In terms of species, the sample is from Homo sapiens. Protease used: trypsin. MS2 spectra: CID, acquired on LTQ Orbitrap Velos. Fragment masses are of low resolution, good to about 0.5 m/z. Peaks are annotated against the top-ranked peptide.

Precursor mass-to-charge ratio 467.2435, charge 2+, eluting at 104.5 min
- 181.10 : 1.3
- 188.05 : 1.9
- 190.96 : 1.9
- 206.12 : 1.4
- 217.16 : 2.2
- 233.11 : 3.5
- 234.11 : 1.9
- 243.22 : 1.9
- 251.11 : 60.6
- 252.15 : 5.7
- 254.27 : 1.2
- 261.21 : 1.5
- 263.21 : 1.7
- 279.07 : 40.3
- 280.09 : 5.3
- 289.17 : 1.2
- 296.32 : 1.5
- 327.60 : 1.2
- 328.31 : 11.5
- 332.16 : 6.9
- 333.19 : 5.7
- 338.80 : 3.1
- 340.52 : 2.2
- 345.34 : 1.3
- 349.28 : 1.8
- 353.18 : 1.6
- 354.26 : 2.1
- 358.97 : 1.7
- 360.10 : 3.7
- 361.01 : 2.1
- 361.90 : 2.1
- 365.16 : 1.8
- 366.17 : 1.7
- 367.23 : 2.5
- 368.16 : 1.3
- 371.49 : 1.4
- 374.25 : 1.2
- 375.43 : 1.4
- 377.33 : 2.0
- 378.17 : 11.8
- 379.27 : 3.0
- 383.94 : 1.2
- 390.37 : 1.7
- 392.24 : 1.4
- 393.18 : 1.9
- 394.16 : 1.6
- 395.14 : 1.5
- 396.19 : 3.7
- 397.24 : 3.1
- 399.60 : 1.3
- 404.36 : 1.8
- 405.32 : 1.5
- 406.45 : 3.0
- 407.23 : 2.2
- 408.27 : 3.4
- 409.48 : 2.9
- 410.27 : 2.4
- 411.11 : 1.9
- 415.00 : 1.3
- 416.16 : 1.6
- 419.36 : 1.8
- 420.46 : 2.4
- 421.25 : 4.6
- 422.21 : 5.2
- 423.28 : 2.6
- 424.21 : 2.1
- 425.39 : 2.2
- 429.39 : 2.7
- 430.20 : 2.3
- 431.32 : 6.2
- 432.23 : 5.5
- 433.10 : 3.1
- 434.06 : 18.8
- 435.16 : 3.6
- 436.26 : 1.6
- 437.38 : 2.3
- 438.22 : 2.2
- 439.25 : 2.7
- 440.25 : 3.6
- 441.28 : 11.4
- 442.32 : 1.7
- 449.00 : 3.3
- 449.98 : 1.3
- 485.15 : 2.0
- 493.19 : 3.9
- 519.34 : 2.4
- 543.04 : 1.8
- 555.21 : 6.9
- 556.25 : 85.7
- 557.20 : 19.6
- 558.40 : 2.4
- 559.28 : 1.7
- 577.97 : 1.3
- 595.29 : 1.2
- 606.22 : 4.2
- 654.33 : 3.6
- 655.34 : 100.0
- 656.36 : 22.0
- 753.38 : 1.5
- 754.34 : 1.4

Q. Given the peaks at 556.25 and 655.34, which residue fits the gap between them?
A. The match is valine (V): gap 99.09, residue mass 99.07.

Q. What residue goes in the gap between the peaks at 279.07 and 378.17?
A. The step is 99.10; valine (V) has residue mass 99.07 and matches it.

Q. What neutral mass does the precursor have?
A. 932.472 Da, which is the difference m/z − 1.00728 multiplied by 2.

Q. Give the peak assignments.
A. 441.28 = y3; 556.25 = y4; 655.34 = y5; 279.07 = b2; 378.17 = b3; 493.19 = b4; 606.22 = b5; 360.10 = b3-H2O; 251.11 = a2; 328.31 = y2 or y5++; 379.27 = b3 iso1; 442.32 = y3 iso1; 557.20 = y4 iso1; 656.36 = y5 iso1

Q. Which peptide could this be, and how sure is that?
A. {"DYVDLFR[+6.0201]": "secure, 99%"}

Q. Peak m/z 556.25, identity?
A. The peak at m/z 556.25 comes from y4, that is, the last 4 residues (DLFR), charge 1+.

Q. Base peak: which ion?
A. The signal at m/z 655.34 corresponds to y5, namely the last 5 residues (VDLFR), charge 1+.